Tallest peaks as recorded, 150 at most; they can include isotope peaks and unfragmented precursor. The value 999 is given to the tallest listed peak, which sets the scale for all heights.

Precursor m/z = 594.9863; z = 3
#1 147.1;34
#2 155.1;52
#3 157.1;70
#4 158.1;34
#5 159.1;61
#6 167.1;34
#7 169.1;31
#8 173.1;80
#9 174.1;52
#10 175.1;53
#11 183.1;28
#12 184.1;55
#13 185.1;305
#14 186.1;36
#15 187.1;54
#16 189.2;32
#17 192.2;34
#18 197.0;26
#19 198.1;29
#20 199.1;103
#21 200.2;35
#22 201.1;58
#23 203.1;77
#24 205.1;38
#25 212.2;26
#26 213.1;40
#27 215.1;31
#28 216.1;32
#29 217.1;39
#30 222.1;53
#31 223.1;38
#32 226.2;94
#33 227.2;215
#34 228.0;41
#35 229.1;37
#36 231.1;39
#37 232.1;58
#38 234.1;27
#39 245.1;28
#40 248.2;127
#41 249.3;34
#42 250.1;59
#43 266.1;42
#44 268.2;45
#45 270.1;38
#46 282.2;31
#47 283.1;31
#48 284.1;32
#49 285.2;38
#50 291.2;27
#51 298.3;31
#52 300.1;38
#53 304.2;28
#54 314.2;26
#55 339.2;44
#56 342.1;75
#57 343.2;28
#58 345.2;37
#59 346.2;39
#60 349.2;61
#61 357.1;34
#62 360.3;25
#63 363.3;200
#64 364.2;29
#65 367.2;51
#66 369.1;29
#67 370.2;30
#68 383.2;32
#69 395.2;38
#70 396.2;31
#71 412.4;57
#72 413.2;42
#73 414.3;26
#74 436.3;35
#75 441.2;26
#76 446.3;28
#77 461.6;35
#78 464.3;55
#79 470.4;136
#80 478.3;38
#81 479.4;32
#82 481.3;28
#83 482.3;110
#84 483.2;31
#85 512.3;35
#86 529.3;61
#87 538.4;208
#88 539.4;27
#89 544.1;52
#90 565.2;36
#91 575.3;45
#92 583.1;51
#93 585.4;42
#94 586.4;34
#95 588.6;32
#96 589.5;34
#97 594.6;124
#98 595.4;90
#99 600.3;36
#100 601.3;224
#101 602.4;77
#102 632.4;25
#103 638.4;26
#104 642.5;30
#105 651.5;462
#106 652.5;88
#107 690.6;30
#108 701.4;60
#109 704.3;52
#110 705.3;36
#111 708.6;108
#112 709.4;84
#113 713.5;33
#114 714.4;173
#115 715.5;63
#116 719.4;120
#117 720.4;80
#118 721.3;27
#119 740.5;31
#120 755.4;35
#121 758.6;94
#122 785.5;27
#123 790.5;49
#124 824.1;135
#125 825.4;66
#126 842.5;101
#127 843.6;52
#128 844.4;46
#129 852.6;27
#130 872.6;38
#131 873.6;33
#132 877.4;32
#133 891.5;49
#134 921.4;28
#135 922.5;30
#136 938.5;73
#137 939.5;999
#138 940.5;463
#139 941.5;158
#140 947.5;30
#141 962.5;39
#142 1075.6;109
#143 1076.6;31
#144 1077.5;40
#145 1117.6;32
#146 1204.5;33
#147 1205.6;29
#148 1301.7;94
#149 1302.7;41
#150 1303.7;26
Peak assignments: y1 at 185.1; y2 at 300.1; y5 at 601.3; y6 at 714.4; y7 at 842.5; y8 at 939.5; y8^2 at 470.4; y9 at 1075.6; y9^2 at 538.4; y11 at 1301.7; y11^2 at 651.5; y13^2 at 758.6; y14^2 at 824.1; b2 at 268.2; b3 at 367.2; b4 at 482.3; a3 at 339.2; b4 M+1 at 483.2; y5 M+1 at 602.4; y6 M+1 at 715.5; y7 M+1 at 843.6; y8 M+1 at 940.5; y9 M+1 at 1076.6; y11 M+1 at 1302.7
Peptide candidates:
#1 K[+8.0142]MVDPEK[+8.0142]PQLGMIDR[+10.0083]: 0.99
PTMs: a heavy SILAC label on K1, a heavy SILAC label on K7 and a heavy SILAC label on R15; Molecular formula: C57[13C]18H129N13[15N]8O23S2; Error: -0.4 ppm; Share of listed intensity explained: 41%; Bonds covered: 11 of 14; Organism: Homo sapiens; Observed mass: 1781.937 Da

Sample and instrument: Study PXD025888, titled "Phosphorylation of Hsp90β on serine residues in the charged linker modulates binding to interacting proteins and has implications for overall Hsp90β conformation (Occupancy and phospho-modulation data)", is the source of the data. The origin of the sample is Homo sapiens. Mass spectrometer used: Orbitrap Fusion. Low-resolution MS/MS; allow 0.5 m/z on fragment masses.